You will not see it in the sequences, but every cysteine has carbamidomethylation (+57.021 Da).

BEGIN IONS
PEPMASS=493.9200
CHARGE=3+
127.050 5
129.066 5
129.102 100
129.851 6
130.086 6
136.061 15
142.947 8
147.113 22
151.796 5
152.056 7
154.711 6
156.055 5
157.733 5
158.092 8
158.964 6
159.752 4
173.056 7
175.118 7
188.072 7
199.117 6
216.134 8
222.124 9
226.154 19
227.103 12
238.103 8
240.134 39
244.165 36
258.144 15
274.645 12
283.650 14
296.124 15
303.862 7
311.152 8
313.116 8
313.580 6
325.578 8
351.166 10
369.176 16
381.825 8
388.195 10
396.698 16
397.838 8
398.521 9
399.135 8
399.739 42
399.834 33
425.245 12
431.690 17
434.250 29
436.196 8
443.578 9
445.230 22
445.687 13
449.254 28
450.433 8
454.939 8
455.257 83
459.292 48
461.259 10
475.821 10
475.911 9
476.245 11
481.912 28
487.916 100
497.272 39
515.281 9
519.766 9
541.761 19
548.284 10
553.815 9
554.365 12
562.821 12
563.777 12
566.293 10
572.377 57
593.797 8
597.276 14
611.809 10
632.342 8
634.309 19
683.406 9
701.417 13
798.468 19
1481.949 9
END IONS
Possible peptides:
1. EKEKS[+79.9663]PEISKPK	0.99
Formula: C61H107N16O24P | Error: -0.0 ppm | Matched intensity: 50% | Cleavages seen: 8 of 11 | Neutral mass: 1478.738 Da | Stretches of unproven order: E1-K2, E3-K4, S9-K10
Ions assigned: 129.102 y1-H2O | 130.086 y1-NH3 | 147.113 y1 | 216.134 SK internal | 226.154 y2-H2O | 227.103 PE internal | 240.134 b2-H2O | 244.165 y2 | 258.144 b2 | 369.176 b3-H2O | 399.739 y7^2 | 434.250 y8-H3PO4^2 | 445.687 b7-H2O^2 | 459.292 y4 | 461.259 prec-H3PO4^3 | 487.916 prec-H2O^3 | 497.272 b4-H2O | 515.281 b4 | 554.365 y5-H2O | 562.821 y10-H3PO4^2 | 572.377 y5 | 611.809 y10^2 | 683.406 y6-H2O | 701.417 y6 | 798.468 y7

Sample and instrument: The study covers Saccharomyces cerevisiae and Homo sapiens. Recorded on Orbitrap Fusion Lumos.